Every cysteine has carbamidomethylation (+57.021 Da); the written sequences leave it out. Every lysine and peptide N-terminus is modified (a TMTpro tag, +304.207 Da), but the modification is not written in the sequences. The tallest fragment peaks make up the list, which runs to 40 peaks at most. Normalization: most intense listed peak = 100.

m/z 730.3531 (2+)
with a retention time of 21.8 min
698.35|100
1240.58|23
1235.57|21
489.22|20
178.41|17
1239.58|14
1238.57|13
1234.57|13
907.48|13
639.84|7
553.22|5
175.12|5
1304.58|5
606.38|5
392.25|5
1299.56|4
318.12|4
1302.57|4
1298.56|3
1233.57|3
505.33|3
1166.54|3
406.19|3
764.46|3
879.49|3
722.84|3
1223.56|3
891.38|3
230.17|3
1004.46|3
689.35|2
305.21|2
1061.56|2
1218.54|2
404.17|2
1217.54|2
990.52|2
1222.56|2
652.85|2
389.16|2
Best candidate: SLTWDM(+15.99)ACR
P(correct): 0.90
Formula: C55[13C]7H99N15[15N]2O19S2
Theoretical neutral mass: 1458.6920 Da
Intensity explained: 54%
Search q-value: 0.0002
Protein: Elongation factor Tu, mitochondrial (TUFM, P49411)
Protein positions: 383-391
Taxon: Homo sapiens
Measured neutral mass: 1458.692 Da
Cleavage: one end was not made by the enzyme
Stretches of unproven order: W4-D5, A7-C8
Assignments: 175.12 y1, 305.21 tag ion, 318.12 y2-NH3, 389.16 y3-NH3, 392.25 b1, 406.19 y3, 489.22 y4-CH4SO, 505.33 b2, 553.22 y4, 606.38 b3, 698.35 precursor-CH4SO^2, 879.49 a5, 891.38 y7-CH4SO, 907.48 b5, 990.52 b6-CH4SO, 1004.46 y8-CH4SO, 1061.56 b7-CH4SO

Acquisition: Sample species: Homo sapiens. Conditions of this sample: strain: HCT116; material: cell lysate; extract: soluble fraction after 48-58 °C heat gradient; multiplexed treatments: water control, O-acetyl-ADP-ribose, ADP-ribose, nicotinamide, NAD, AMP (1 mM each). Proteins were proteolysed with trypsin. Acquisition: HCD on Orbitrap Fusion Lumos.